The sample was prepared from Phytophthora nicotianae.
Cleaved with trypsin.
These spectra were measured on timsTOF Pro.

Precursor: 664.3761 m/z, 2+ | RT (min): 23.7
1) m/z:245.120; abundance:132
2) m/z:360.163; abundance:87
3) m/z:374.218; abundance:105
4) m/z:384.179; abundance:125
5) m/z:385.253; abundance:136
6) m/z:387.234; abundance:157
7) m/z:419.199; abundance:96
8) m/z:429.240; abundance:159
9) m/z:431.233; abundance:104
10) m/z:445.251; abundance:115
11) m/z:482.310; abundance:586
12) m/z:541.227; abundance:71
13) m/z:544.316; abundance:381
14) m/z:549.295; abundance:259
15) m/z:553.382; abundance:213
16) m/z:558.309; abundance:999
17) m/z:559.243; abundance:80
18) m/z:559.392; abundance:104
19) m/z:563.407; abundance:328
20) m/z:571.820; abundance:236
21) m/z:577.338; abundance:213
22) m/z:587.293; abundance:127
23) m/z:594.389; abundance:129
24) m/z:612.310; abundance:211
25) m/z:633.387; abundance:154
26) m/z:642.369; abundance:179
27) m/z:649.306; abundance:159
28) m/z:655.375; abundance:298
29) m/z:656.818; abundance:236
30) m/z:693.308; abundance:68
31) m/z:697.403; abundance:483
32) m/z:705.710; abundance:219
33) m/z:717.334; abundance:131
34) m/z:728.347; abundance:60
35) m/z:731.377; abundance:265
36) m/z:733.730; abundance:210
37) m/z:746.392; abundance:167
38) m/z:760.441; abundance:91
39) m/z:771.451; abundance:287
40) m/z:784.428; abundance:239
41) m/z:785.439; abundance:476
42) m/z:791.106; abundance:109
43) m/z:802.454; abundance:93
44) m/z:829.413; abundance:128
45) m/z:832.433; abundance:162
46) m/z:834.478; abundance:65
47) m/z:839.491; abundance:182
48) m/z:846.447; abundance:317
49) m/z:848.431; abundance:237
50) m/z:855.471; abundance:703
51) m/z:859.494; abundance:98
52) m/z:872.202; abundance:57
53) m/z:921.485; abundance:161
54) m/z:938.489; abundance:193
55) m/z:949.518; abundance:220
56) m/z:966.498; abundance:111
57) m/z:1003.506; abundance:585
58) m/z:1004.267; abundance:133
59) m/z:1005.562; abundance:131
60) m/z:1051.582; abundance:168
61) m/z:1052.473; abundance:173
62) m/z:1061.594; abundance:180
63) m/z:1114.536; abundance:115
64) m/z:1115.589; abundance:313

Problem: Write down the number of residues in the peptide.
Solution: Peptide length = 12 residues.

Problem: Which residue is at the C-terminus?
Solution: It is arginine (R).

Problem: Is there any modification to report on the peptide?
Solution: Yes, it is modified: oxidation on M4.

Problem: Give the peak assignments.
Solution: 385.253 is y(3); 482.310 is y(4); 697.403 is y(6); 784.428 is y(7); 855.471 is y(8); 1115.589 is y(10); 544.316 is b(5); 846.447 is b(8); 549.295 is y(10)-H2O++; 829.413 is b(8)-NH3; 655.375 is precursor-H2O++; 419.199 is int. IM[Oxidation]AS; 431.233 is int. VIM[Oxidation]A

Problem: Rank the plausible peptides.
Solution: LVIM[Oxidation]ASNTPPLR, 99%